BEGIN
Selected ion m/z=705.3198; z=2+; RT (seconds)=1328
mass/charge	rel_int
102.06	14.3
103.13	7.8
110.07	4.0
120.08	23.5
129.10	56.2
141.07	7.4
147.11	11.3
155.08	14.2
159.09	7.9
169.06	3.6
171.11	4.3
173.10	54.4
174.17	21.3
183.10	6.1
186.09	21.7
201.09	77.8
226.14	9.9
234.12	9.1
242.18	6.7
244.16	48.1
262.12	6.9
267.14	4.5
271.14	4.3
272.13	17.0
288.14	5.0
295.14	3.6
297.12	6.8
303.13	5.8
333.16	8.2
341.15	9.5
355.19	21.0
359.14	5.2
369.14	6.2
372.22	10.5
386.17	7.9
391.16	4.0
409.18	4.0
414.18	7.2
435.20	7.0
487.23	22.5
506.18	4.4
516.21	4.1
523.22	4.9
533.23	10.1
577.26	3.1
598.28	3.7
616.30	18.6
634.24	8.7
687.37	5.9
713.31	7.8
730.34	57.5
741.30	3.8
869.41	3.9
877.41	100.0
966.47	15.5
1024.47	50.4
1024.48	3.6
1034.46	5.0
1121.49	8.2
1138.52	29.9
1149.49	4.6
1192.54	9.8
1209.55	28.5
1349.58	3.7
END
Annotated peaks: 616.30 = y5 | 730.34 = y6 | 877.41 = y7 | 1024.47 = y8 | 1138.52 = y9 | 1209.55 = y10 | 201.09 = b2 | 272.13 = b3 | 386.17 = b4 | 533.23 = b5 | 129.10 = y1-H2O | 598.28 = y5-H2O | 713.31 = y6-NH3 | 1121.49 = y9-NH3 | 1192.54 = y10-NH3 | 369.14 = b4-NH3 | 516.21 = b5-NH3 | 186.09 = int(AN) | 234.12 = int(NF-CO) | 262.12 = int(NF) | 333.16 = int(ANF) | 341.15 = int(DQP) | 391.16 = int(FNE) | 120.08 = imm F
Shortlist:
  AEANFFNEDQPK | firm, 99%
Theoretical neutral mass: 1408.6259 Da; Matched intensity: 59%; Backbone bonds with an ion: 6 of 11; Observed mass: 1408.625 Da

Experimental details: Digestion of the proteins employed trypsin.